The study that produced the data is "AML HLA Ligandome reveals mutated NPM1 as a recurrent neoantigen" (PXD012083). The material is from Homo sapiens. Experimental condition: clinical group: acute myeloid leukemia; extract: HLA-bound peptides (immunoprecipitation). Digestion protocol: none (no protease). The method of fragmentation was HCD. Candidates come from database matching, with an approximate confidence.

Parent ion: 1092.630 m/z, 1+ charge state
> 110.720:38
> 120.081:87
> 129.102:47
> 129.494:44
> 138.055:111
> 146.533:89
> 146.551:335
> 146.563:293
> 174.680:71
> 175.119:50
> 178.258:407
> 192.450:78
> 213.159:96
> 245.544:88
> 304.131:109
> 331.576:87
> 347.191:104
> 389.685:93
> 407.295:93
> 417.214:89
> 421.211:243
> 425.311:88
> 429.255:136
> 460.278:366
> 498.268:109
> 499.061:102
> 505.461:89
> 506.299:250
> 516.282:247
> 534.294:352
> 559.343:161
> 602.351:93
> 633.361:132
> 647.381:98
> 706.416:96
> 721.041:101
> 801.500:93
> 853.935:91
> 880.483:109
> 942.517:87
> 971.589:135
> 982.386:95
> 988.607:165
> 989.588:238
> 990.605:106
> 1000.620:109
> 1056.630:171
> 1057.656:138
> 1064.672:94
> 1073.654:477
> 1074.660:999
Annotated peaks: y(3) 347.191, y(4) 460.278, y(5) 559.343, y(6) 706.416, y(8) 880.483, b(2) 213.159, b(5) 534.294, b(6) 633.361, y(1)-H2O 129.102, b(5)-H2O 516.282, a(5) 506.299, int SSFV 421.211, imm(F) 120.081
Proposed peptide: VLSSFVLAEK (high)
Calculated mass: 1091.6227 Da; Explained intensity: 28%; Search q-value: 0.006; Species: Homo sapiens; Measured neutral mass: 1091.623 Da